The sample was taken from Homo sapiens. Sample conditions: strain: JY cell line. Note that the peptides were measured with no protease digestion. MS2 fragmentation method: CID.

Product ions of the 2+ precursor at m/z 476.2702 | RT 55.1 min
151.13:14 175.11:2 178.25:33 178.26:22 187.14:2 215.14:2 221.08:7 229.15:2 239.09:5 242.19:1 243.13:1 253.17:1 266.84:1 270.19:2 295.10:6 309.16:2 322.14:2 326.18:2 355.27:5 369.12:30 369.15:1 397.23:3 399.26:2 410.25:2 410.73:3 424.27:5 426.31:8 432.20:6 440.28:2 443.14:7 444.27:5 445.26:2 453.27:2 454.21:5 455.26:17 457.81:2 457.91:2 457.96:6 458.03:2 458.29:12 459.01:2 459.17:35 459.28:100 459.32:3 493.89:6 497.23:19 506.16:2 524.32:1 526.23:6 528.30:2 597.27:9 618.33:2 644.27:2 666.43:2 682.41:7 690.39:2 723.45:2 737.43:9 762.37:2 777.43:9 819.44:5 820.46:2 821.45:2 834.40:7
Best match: KLLAGFM(+15.99)GV, highly likely, 90%
PTMs: oxidation on M7; Chemical formula: C44H74N10O11S; Theoretical neutral mass: 950.5259 Da; Intensity explained: 9%; Bond coverage: 5 of 8; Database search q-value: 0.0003; Protein match: Kelch-like protein 7 (KLHL7, Q8IXQ5); Observed mass: 950.526 Da; Residues whose order the peaks leave open: K1-L2, G5-F6, G8-V9
Peak assignments:
ion	m/z
y6	597.27
b7	777.43
b4	426.31
y5	526.23
b3	355.27
y3	322.14
y2	175.11
b2	242.19